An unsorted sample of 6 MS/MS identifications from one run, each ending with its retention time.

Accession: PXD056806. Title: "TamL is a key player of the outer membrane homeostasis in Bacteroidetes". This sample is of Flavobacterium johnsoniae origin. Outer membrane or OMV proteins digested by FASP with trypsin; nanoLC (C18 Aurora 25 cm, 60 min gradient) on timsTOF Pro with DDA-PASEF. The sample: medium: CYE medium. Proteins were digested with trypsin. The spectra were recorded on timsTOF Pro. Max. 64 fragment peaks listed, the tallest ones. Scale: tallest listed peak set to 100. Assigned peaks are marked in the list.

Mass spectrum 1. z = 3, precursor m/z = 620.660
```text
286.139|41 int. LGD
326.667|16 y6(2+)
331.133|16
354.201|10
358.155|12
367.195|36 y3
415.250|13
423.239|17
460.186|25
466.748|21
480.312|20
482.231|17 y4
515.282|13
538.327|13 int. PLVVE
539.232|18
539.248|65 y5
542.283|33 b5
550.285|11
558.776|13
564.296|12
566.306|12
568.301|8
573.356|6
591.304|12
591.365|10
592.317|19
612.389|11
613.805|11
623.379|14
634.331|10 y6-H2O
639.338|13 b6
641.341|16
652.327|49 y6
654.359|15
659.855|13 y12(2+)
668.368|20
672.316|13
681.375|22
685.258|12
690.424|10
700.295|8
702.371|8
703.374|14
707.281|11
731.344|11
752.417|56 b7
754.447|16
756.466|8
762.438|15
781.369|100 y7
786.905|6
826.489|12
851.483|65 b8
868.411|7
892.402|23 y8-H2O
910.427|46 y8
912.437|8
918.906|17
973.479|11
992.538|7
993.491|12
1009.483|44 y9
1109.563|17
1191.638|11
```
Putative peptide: AVELEPLVVEELGDYGK
Conf.: 99%
Recorded at 77.8 min

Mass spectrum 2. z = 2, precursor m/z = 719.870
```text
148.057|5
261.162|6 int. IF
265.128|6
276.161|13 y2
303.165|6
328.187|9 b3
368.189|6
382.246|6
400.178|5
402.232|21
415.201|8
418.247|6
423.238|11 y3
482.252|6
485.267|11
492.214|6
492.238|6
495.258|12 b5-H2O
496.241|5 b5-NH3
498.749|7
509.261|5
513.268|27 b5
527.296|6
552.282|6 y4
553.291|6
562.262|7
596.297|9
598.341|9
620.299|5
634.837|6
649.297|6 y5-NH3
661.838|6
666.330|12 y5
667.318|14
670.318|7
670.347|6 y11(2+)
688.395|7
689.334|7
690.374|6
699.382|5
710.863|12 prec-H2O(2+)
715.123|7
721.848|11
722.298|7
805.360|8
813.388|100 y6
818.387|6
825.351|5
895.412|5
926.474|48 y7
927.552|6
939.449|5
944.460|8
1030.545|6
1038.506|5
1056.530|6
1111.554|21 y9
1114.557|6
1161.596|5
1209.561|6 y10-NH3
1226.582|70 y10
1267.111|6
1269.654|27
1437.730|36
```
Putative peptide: VLDGQIFNEFTR
Conf.: 99%
Recorded at 72.2 min

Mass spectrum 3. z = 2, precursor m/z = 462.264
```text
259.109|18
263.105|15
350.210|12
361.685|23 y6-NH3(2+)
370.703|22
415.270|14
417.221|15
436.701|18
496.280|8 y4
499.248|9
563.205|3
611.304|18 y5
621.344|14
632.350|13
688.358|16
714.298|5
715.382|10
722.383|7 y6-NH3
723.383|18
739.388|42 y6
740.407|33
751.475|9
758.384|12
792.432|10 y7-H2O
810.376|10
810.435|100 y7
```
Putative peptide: IAKDFTTK
Conf.: 99%
Recorded at 10.5 min

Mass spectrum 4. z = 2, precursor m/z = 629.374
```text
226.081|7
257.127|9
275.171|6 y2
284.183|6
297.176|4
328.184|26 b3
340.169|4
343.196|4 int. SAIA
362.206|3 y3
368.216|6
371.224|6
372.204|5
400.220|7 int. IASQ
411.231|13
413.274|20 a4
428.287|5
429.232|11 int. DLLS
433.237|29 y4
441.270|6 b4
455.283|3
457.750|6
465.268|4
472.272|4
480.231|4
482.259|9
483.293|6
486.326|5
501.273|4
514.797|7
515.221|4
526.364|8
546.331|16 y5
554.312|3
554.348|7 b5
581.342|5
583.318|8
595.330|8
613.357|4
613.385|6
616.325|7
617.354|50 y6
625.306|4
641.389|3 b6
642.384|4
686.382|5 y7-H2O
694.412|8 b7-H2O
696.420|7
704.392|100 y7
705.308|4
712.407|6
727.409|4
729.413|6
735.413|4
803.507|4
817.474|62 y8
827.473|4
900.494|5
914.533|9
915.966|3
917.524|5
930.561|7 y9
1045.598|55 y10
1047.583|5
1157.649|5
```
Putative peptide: LVDLLSAIASQK
Conf.: 99%
Recorded at 76.2 min

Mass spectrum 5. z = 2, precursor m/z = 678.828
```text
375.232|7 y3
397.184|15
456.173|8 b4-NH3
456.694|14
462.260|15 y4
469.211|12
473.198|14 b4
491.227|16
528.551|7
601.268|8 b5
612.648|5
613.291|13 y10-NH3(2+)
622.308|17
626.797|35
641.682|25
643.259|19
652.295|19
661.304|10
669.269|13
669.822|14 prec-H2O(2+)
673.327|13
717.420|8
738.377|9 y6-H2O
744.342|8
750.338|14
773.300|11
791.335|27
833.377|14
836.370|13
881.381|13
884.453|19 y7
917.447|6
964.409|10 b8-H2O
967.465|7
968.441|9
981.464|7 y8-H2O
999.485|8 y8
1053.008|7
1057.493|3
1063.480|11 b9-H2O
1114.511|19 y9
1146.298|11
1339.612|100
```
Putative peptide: NKDDQFFSVEK
Conf.: 99%
Recorded at 36.2 min

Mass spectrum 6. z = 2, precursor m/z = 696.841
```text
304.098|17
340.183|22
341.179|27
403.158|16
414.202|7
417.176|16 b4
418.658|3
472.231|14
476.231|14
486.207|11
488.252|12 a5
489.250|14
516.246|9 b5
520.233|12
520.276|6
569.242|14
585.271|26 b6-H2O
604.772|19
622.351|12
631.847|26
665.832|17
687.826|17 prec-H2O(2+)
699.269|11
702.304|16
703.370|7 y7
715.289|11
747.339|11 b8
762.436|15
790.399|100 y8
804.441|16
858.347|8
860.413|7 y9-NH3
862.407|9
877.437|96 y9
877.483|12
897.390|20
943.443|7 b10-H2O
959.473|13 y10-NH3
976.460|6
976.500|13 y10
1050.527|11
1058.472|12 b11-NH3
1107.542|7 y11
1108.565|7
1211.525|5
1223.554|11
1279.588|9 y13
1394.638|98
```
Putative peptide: IGDMVSSGTINGNK
Conf.: 99%
Recorded at 30.9 min